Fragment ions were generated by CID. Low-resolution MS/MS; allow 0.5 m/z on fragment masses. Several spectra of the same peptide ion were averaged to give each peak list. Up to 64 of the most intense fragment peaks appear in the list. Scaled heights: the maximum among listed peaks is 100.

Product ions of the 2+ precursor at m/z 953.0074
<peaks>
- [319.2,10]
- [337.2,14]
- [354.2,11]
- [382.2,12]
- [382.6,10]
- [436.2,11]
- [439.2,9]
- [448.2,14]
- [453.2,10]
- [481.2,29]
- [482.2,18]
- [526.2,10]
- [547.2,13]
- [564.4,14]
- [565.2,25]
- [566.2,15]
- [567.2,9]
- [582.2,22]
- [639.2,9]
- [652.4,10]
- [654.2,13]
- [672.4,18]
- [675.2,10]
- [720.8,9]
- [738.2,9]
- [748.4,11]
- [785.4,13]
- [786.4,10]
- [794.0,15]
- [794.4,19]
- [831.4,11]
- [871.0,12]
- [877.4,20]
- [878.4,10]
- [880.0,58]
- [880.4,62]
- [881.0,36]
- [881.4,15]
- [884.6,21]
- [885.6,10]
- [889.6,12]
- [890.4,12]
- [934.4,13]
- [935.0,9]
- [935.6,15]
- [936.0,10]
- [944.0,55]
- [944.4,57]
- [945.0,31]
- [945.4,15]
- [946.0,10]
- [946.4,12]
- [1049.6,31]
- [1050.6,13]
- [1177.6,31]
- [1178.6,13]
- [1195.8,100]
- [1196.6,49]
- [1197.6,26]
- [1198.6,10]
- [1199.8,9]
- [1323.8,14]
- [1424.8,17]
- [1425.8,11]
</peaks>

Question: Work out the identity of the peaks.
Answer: 319.2 [y3], 448.2 [y4], 672.4 [y6], 785.4 [y7], 884.6 [y8], 1195.8 [y11], 1323.8 [y12], 1424.8 [y13], 382.2 [b4], 481.2 [b5], 582.2 [b6], 880.0 [b17^2], 564.4 [b6-18], 565.2 [b6-17], 354.2 [a4], 453.2 [a5], 944.4 [precursor-18^2], 885.6 [y8 isotope], 1425.8 [y13 isotope]

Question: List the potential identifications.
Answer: Q(-17.03)VGNVTKPTIVISHEGDK
Confidence: 99%